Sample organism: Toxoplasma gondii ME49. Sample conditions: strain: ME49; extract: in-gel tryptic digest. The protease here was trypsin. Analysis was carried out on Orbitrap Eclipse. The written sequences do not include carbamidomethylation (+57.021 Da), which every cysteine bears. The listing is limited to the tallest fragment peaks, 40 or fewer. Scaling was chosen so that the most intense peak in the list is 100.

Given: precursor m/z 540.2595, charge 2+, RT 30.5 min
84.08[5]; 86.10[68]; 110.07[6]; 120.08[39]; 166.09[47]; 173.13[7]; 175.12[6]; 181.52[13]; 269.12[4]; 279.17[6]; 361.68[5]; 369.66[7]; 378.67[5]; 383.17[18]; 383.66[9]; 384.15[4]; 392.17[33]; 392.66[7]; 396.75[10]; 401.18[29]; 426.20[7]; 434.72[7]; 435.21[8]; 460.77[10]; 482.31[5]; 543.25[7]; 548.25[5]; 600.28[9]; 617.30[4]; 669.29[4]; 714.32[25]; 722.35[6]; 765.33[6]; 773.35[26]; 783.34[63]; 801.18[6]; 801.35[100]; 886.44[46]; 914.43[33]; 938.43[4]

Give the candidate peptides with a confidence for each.
1. EREQGNSIF - 99%

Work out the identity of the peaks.
imm. L/I: 86.10
imm. F: 120.08
y1: 166.09
b2-17: 269.12
y2: 279.17
b7-18^2+: 392.17
b7-17^2+: 392.66
b7^2+: 401.18
b4: 543.25
b5: 600.28
b6: 714.32
a7: 773.35
b7-18: 783.34
b7: 801.35
a8: 886.44
b8: 914.43

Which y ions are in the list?
y1 and y2.